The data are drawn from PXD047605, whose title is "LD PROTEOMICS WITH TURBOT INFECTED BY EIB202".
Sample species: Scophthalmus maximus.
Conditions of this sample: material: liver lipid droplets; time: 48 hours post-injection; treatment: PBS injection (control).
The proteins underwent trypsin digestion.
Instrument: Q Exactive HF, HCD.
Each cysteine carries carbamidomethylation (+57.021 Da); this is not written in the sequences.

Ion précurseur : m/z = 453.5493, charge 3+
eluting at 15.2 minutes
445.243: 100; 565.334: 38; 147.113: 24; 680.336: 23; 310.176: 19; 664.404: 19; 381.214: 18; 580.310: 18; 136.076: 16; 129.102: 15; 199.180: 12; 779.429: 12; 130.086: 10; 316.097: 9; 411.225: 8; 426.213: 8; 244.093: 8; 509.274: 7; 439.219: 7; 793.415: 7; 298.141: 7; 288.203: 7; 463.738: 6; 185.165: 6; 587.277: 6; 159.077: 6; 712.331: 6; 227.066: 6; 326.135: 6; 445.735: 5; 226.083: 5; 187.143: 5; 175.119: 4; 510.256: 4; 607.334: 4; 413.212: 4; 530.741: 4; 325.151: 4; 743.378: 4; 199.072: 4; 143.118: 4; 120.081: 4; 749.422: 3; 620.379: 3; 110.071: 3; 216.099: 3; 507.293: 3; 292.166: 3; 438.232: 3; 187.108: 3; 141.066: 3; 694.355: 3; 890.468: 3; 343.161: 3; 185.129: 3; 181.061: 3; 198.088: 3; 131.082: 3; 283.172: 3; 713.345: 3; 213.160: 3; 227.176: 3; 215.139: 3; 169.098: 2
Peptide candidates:
1. EGM[+15.9949]VTLDGHDIR (90%)
Monoisotopic mass: 1357.6296 Da | Precursor mass error: -2.6 ppm | Backbone bonds with an ion: 5 of 11 | Observed mass: 1357.626 Da | Stretches of unproven order: E1-V4, D7-D10
Fragment assignments: 316.10 b3-H2O; 288.20 y2; 463.74 y8(2+); 159.08 a2; 712.33 y6; 175.12 y1; 413.21 y7(2+); 110.07 immonium H
Apparently also in the isolation window: QDVIAAYK, 2+, precursor 454.25. Ions: 147.11 y1; 244.09 b2; 310.18 y2; 343.16 b3; 381.21 y3; 565.33 y5; 664.40 y6; 779.43 y7